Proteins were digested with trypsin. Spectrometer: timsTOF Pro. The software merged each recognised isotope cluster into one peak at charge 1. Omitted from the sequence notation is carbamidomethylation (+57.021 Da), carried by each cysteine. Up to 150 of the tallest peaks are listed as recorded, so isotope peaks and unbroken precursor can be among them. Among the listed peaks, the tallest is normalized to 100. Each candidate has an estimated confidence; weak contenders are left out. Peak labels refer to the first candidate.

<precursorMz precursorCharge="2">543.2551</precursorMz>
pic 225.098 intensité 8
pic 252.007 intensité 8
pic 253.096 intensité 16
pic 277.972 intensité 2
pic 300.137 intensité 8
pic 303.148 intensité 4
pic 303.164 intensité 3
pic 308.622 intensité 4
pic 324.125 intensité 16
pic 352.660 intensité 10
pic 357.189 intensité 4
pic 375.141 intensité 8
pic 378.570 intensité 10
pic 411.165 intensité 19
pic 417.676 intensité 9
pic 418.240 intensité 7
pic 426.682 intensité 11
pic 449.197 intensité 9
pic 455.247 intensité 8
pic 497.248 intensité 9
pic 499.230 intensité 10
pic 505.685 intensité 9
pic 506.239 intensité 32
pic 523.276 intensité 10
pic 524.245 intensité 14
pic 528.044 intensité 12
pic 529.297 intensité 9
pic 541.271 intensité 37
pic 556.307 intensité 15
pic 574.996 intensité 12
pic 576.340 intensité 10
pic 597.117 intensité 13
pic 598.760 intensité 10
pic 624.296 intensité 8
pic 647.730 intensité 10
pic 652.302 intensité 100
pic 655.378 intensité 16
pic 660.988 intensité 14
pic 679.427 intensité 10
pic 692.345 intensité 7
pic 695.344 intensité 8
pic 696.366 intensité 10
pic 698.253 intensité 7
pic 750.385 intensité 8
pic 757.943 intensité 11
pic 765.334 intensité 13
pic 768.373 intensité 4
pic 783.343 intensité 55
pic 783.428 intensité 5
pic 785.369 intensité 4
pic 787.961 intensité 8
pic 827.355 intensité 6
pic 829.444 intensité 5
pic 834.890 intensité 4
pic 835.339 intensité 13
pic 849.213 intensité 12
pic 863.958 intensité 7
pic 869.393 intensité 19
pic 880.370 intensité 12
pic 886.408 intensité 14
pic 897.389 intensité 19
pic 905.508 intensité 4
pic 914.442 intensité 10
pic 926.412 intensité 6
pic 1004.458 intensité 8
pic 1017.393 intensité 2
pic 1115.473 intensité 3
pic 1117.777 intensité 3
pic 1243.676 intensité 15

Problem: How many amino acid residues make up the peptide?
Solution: The peptide has 10 residues.

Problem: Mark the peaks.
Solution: 303.164: y3+, 253.096: b2+, 324.125: b3+, 411.165: b4+, 524.245: b5+, 652.302: b6+, 783.343: b7+, 897.389: b8+, 449.197: b8++, 506.239: b5-H2O+, 765.334: b7-H2O+, 880.370: b8-NH3+, 225.098: a2+, 869.393: a8+

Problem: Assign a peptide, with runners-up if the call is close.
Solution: DHASIQMNVA
Confidence: firm

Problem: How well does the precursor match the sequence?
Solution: Theory gives m/z 543.2558; the error is then -1.4 ppm.